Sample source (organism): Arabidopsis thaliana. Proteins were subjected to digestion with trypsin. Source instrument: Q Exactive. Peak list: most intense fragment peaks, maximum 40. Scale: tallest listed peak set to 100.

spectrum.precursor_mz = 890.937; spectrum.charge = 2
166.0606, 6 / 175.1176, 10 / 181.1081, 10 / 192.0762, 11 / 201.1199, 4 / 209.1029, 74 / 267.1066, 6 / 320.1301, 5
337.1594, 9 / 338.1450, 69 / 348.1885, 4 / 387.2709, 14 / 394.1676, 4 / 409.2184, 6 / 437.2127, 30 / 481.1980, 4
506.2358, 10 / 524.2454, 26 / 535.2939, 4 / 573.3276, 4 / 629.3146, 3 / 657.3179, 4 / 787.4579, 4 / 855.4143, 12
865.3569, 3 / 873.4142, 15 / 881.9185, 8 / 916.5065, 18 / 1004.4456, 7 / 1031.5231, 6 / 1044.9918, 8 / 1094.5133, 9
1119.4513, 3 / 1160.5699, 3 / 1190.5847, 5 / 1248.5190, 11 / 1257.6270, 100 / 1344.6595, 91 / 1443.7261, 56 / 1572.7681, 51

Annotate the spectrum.
175.1176 y1 | 387.2709 y3 | 573.3276 y5 | 787.4579 y7 | 916.5065 y8 | 1031.5231 y9 | 1160.5699 y10 | 1257.6270 y11 | 629.3146 y11^2 | 1344.6595 y12 | 1443.7261 y13 | 1572.7681 y14 | 855.4143 y15^2 | 209.1029 b2 | 338.1450 b3 | 437.2127 b4 | 524.2454 b5 | 865.3569 b8 | 320.1301 b3-18 | 506.2358 b5-18 | 181.1081 a2 | 409.2184 a4 | 881.9185 precursor-18^2 | 267.1066 internal HE

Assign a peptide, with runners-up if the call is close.
AHEVSPEDETIADVLR
Certainty: 99%
Runners-up: nothing close

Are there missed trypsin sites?
No missed sites.

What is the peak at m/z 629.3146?
For m/z 629.3146, the assignment is y11^2: the last 11 residues (PEDETIADVLR), charge 2+.